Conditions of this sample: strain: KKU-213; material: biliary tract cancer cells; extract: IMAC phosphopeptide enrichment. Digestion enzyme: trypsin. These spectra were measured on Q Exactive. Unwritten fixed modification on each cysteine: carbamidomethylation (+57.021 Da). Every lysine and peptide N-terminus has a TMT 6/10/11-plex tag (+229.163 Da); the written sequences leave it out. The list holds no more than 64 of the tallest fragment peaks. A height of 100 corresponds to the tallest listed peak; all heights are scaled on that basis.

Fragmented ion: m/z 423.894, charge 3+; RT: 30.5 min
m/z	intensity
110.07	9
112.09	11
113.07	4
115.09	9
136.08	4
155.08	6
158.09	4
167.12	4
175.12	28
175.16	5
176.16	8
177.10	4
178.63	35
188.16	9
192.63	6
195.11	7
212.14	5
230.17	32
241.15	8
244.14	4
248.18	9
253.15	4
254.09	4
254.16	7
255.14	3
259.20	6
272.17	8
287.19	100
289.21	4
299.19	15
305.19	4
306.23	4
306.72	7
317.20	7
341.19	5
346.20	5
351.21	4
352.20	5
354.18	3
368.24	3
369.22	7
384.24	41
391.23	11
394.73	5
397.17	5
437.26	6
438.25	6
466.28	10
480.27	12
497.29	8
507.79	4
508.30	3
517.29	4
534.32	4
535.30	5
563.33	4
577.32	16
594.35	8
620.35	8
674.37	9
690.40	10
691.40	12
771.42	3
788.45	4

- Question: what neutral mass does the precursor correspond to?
  1268.660 Da, where the mass equals 3 times (m/z − 1.00728).

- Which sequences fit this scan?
  S[Phospho]PRGPPPPR (confident)

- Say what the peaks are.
  immonium R-NH3 at 112.09, y1-NH3 at 158.09, y1 at 175.12, intact tag at 230.17, y2-H2O at 254.16, y2-NH3 at 255.14, y2 at 272.17, b4-H3PO4++ at 305.19, y3-H2O at 351.21, y3-NH3 at 352.20, b4++ at 354.18, y3 at 369.22, precursor-H3PO4+++ at 391.23, b1 at 397.17, y8++ at 437.26, y4 at 466.28, y5 at 563.33, y6 at 620.35